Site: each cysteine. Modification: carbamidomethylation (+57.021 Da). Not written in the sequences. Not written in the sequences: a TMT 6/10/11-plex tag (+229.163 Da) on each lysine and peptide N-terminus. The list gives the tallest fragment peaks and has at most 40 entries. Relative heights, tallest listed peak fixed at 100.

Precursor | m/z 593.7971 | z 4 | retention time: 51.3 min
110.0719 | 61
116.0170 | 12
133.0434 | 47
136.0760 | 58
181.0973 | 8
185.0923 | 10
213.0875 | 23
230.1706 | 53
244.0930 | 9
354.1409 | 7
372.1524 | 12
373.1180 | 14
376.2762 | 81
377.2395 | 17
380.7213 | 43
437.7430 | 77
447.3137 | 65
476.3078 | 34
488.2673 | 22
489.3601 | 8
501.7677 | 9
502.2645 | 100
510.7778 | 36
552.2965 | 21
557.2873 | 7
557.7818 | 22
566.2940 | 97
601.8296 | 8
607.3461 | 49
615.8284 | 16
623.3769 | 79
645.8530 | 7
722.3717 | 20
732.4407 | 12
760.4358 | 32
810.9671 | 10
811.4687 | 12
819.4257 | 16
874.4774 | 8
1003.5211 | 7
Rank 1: FVFHNEQVYCPDCAK, secure
Formula: C101[13C]8H160N24[15N]2O29S2; Calculated monoisotopic mass: 2371.1495 Da; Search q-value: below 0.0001; Protein: Four and a half LIM domains protein 1 (Fhl1, P97447); Location: 264-278; Residues whose order the peaks leave open: Y9-C10
Assignments:
376.2762,y1
447.3137,y2
607.3461,y3
722.3717,y4
819.4257,y5
377.2395,b1
476.3078,b2
623.3769,b3
760.4358,b4
380.7213,b4++
874.4774,b5
437.7430,b5++
1003.5211,b6
502.2645,b6++
566.2940,b7++
615.8284,b8++
557.2873,b7-H2O++
557.7818,b7-NH3++
732.4407,a4
185.0923,int. PD-CO
213.0875,int. PD
244.0930,int. NE
354.1409,int. NEQ-H2O
372.1524,int. NEQ
373.1180,int. CPD
110.0719,immonium H
133.0434,immonium C(cam)
136.0760,immonium Y
230.1706,cleaved tag

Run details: The analysed material came from Mus musculus. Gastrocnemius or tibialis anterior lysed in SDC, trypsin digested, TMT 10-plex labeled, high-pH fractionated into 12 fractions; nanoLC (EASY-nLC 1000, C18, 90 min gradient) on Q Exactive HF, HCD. The sample: material: skeletal muscle. The peptides come from proteins digested with trypsin. Instrument | Q Exactive HF.